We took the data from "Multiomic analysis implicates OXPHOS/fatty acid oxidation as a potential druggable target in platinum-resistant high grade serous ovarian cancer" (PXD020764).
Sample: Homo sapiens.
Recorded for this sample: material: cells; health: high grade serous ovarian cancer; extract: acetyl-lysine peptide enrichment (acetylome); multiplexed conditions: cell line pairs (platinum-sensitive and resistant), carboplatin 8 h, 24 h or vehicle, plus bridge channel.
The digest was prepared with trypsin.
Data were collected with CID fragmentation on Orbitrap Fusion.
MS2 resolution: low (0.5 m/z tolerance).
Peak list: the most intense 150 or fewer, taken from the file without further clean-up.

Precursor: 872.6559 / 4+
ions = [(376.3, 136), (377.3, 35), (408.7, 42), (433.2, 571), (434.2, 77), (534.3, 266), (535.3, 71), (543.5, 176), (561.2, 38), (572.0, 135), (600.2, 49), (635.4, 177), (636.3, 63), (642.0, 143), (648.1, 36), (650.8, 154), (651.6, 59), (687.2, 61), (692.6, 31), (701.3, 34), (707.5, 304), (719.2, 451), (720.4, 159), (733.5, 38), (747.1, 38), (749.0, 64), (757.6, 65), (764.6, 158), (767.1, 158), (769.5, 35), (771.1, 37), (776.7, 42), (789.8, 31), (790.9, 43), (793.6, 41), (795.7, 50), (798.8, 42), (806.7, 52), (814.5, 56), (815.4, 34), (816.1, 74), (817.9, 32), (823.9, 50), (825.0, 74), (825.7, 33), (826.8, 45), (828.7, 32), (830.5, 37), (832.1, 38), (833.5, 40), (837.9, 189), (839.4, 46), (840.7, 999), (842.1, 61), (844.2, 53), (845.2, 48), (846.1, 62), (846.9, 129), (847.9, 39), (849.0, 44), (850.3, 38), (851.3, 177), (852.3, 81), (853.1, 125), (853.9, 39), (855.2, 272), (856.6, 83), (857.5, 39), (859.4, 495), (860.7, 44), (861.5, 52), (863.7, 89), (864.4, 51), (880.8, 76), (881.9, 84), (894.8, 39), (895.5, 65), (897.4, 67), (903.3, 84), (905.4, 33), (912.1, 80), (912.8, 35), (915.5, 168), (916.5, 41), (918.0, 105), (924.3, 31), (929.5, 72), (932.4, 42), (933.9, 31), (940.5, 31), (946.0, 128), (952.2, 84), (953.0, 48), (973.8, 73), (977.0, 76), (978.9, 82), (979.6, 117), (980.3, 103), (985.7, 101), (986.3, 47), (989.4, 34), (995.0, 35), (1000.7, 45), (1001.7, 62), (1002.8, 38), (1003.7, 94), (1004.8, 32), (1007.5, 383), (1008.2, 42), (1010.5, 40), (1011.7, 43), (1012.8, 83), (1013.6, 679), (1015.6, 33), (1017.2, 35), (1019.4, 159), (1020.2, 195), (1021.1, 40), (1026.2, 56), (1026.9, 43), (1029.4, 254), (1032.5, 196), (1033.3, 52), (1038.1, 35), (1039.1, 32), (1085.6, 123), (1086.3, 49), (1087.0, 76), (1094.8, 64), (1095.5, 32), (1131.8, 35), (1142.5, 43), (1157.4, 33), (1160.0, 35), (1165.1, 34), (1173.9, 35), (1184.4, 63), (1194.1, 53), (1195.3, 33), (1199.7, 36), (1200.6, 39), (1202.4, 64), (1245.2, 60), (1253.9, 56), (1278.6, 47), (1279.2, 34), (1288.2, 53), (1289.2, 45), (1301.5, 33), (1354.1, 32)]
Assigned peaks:
1013.6	y26-H2O(3+)
433.2	y2
719.2	b5
534.3	y3
1029.4	y16(2+)
635.4	y4
543.5	b8(2+)
915.5	b7
720.4	b5 isotope
764.6	y5
767.1	b13(2+)
650.8	b11(2+)
376.3	y1
572.0	b9(2+)
1085.6	b8
978.9	y15(2+)
434.2	y2 isotope
535.3	y3 isotope
895.5	y6
636.3	y4 isotope
1142.5	b9
916.5	b7 isotope
561.2	b3
1199.7	b10
377.3	y1 isotope
Peptide call: [TMT6plex]-DSESAPVK[Acetyl]GGTMTDLDEQEDESMETTGK[TMT6plex]
Estimated confidence: confident, 99%
Mass error: +1.1 ppm
Bond coverage: 15 of 27
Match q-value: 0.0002
Source protein: SWI/SNF complex subunit SMARCC2 (SMARCC2, Q8TAQ2)
Location: 366-393
Organism: Homo sapiens
Neutral mass: 3486.594 Da